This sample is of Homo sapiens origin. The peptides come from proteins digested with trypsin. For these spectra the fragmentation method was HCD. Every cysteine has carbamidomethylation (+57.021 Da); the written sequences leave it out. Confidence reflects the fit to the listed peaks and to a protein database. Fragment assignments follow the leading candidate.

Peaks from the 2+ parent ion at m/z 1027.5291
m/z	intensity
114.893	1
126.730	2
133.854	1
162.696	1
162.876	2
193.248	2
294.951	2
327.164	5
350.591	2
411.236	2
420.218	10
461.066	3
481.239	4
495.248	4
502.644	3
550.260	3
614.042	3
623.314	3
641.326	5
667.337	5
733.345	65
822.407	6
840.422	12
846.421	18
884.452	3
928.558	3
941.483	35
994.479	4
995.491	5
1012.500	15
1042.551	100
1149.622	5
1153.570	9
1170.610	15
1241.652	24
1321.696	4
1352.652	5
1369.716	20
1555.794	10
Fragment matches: y4 420.218 | y7 733.345 | y8 846.421 | y10 1042.551 | y11 1170.610 | y12 1241.652 | y13 1369.716 | y15 1555.794 | y19++ 941.483 | b10 884.452 | b11 1012.500 | b14 1321.696 | y11-NH3 1153.570 | b6-H2O 481.239 | b8-H2O 667.337 | b11-H2O 994.479 | b11-NH3 995.491 | int. PAGT 327.164
Best hit: TAPAGTSVQAQPVLPTDSASR (0.90)
Formula: C86H144N26O32 | Precursor mass error: -0.2 ppm | Protein's organism: Homo sapiens | Order taken from the database: T1-A2, P3-T6, S7-V8, P12-V13, P15-D17, S18-R21